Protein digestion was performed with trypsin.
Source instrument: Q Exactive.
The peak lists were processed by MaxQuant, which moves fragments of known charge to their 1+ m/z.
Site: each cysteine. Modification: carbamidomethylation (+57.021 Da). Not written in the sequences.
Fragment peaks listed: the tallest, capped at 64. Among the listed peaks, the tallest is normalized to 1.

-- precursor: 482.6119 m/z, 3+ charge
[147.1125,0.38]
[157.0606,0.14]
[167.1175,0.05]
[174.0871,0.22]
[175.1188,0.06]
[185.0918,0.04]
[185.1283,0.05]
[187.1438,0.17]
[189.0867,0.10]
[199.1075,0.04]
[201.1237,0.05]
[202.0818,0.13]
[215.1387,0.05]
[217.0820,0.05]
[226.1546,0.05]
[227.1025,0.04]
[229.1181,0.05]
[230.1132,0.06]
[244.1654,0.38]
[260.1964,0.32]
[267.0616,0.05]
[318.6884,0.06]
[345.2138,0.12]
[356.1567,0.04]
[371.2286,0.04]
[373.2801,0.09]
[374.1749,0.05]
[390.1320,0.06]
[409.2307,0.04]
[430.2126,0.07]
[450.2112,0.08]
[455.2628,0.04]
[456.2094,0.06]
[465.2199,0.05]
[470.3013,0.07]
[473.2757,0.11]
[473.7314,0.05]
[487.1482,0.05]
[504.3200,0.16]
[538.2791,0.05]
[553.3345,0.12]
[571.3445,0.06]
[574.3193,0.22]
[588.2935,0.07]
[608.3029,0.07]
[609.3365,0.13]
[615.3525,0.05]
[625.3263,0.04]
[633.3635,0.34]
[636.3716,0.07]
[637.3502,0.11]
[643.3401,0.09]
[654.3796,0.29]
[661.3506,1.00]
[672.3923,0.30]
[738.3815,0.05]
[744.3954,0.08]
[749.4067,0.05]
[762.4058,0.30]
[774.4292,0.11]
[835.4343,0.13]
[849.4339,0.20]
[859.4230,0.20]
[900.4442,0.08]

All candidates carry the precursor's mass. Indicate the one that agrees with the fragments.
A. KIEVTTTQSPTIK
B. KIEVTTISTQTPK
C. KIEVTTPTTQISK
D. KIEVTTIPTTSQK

KIEVTTISTQTPK, candidate B. Matched b and y ions per candidate: 7 for A, 11 for B, 6 for C and 7 for D.

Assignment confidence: near certain
What each peak is: 147.1125 [y1], 187.1438 [internal-TI-CO], 189.0867 [internal-ST], 199.1075 [internal-TP], 201.1237 [internal-VT], 215.1387 [internal-TI], 226.1546 [y2-H2O], 229.1181 [internal-EV], 230.1132 [internal-TQ], 244.1654 [y2], 345.2138 [y3], 371.2286 [b3], 455.2628 [y4-H2O], 470.3013 [b4], 473.2757 [y4], 553.3345 [b5-H2O], 571.3445 [b5], 574.3193 [y5], 643.3401 [y6-H2O], 654.3796 [b6-H2O], 661.3506 [y6], 672.3923 [b6], 774.4292 [y7]